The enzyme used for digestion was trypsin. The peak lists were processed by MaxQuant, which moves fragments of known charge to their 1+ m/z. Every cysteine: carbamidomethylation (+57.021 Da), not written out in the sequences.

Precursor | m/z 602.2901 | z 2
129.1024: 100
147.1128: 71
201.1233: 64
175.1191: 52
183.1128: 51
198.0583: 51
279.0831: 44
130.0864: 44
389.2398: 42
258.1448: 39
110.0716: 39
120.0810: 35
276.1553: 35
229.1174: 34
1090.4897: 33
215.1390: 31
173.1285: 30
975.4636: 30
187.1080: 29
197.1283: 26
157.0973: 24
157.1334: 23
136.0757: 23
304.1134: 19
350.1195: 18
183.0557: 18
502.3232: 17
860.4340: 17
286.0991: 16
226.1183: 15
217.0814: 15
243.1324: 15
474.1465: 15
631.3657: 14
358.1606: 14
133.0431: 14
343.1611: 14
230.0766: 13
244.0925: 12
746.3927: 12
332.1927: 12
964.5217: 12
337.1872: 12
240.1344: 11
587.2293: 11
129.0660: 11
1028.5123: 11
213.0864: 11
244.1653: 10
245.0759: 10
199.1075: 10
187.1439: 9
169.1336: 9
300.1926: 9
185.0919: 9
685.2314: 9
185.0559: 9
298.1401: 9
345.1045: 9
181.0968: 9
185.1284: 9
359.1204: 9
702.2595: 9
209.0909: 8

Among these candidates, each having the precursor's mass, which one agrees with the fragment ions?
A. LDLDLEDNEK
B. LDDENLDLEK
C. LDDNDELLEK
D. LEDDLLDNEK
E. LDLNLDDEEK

C - LDDNDELLEK.

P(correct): 0.99
Fragment matches: 129.10 [y1-H2O], 130.09 [y1-NH3], 147.11 [y1], 201.12 [a2], 229.12 [b2], 258.14 [y2-H2O], 276.16 [y2], 345.10 [int. DDN], 358.16 [int. DEL], 359.12 [int. NDE], 389.24 [y3], 474.15 [int. DNDE], 502.32 [y4], 631.37 [y5], 685.23 [b6-NH3], 702.26 [b6], 746.39 [y6], 860.43 [y7], 975.46 [y8], 1090.49 [y9]